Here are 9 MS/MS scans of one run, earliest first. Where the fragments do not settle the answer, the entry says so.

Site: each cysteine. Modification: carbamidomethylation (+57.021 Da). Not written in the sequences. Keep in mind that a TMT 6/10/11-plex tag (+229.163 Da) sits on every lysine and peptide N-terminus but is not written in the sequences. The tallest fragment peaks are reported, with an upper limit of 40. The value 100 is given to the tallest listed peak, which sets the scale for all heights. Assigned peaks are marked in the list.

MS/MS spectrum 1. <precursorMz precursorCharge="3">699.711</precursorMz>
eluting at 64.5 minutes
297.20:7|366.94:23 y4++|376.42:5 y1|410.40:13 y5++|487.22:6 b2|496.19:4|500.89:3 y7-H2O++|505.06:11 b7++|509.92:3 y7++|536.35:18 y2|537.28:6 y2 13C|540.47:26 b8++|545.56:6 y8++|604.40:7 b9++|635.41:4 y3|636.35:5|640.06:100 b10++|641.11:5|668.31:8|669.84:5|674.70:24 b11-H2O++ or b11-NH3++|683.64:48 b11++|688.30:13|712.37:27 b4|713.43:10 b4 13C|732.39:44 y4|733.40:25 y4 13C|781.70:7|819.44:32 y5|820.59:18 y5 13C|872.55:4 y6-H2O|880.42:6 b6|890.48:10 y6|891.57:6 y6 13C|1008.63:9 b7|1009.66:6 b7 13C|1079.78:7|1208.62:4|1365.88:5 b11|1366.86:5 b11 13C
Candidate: Q(+0.98)QPQPAQAQASPVCK
Confidence: likely, 65%
Not ruled out: QQ(+0.98)PQPAQAQASPVCK [unlikely, 30%]
The doubt is over which residue is modified.
Neutral mass: 2096.111 Da

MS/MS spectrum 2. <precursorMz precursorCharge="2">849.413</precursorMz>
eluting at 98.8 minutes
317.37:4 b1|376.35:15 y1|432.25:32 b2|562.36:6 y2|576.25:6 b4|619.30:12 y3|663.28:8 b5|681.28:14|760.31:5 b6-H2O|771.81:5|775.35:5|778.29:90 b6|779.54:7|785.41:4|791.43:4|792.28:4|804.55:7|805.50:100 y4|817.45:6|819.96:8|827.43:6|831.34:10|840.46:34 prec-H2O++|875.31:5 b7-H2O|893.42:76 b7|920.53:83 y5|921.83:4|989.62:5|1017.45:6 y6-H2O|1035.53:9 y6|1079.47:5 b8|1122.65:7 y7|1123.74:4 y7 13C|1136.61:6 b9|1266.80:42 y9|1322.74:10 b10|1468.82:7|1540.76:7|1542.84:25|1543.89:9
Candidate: SDGSSN(+0.98)DWGWK
Confidence: confident, 99%
Neutral mass: 1696.811 Da

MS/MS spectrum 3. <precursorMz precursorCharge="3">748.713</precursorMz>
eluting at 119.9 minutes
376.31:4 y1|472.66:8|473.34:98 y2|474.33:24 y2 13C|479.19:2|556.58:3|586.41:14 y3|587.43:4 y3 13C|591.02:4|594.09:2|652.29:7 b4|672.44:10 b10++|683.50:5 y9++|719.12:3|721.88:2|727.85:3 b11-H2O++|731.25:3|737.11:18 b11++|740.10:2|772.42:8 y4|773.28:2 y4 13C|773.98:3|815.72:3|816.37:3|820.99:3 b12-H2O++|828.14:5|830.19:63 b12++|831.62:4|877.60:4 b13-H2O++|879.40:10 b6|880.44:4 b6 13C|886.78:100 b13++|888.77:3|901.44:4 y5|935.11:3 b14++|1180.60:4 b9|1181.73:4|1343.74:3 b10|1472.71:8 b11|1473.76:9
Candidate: GSYDVQN(+0.98)GEYEWLPK
Confidence: probable, 90%
Not ruled out: GSYDVQ(+0.98)NGEYEWLPK [unlikely, 5%]
The doubt is over which residue is modified.
Neutral mass: 2243.117 Da

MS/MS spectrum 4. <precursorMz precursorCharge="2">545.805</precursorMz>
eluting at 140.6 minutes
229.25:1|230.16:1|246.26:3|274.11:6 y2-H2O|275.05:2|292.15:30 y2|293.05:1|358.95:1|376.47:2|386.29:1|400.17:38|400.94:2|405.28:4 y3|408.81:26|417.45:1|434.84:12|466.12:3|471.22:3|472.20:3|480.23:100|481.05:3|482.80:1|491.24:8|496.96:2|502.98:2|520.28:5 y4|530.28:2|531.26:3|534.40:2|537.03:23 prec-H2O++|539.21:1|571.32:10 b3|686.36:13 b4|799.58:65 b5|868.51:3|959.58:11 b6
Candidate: EIVDLCL
Confidence: confident, 99%
Neutral mass: 1089.595 Da

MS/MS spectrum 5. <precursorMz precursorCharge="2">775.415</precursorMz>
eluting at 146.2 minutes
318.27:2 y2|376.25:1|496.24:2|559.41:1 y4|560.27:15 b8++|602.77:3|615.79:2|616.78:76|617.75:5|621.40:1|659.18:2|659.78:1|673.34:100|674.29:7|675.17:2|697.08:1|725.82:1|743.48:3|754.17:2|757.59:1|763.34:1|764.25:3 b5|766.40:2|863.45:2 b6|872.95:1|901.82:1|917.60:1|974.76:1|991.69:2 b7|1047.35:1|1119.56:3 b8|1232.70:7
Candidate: AQGYDVQQLIW
Confidence: probable, 90%
Neutral mass: 1548.815 Da

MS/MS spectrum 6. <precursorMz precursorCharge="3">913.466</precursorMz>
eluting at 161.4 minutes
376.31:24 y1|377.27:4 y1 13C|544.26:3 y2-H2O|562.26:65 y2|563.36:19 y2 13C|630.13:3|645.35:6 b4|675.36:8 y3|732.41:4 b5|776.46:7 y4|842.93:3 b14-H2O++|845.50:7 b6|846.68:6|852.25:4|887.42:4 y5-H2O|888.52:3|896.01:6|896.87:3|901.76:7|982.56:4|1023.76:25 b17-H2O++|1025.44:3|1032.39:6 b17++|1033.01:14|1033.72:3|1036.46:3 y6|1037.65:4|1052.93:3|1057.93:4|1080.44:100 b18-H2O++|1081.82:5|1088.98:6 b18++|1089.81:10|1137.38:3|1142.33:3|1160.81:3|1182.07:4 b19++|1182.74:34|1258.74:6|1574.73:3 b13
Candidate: ACLASLGQ(+0.98)EVADEQMETLWK
Confidence: likely, 65%
Not ruled out: ACLASLGQEVADEQ(+0.98)METLWK [unlikely, 25%]
The doubt is over which residue is modified.
Neutral mass: 2737.376 Da

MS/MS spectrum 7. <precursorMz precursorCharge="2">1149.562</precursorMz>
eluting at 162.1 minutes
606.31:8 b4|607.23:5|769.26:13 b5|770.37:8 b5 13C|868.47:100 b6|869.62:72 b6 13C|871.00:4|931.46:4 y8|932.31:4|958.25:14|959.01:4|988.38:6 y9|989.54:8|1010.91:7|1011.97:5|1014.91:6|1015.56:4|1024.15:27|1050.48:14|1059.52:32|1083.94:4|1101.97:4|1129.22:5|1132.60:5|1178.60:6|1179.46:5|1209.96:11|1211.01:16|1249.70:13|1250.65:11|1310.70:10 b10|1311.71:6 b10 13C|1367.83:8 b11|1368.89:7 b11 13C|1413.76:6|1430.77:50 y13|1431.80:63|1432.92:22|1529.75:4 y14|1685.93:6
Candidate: YGGVYVPDETGPGYTFLAY
Confidence: probable, 90%
Neutral mass: 2297.109 Da

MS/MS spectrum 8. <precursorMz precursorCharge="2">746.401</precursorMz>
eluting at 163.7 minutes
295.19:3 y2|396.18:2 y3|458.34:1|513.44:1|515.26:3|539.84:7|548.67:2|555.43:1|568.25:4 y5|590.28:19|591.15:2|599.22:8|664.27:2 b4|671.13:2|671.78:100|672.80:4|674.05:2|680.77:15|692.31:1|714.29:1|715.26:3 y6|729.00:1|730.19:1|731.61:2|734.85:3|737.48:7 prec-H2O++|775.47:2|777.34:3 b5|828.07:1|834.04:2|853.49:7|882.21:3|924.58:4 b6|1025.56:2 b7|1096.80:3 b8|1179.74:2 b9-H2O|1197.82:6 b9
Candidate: EYAALFTATYL
Confidence: probable, 90%
Neutral mass: 1490.787 Da

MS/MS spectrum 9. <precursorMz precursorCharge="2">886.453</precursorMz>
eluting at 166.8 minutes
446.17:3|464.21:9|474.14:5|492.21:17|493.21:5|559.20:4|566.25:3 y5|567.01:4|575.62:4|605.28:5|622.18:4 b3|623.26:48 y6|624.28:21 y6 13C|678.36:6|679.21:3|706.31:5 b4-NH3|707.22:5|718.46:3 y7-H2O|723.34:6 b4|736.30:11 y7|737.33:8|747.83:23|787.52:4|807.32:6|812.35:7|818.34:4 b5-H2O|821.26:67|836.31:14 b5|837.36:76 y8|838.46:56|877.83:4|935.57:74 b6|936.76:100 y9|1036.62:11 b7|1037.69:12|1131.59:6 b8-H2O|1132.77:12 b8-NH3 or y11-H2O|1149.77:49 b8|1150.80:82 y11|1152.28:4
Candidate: NDYTLVTIGDDGFL
Confidence: confident, 99%
Neutral mass: 1770.891 Da

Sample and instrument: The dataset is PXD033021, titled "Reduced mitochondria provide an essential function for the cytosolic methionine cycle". The biological material was derived from Paratrimastix pyriformis. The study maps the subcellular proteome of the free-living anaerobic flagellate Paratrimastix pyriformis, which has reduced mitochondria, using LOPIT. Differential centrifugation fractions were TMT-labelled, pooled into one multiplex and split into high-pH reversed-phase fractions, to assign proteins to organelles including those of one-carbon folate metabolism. Sample conditions: material: cells; tmt channels: differential centrifugation subcellular fractions (LOPIT). Enzymatic digestion was performed using trypsin. Recorded with CID fragmentation (instrument: Orbitrap Fusion). Expect fragment mass errors of up to 0.5 m/z.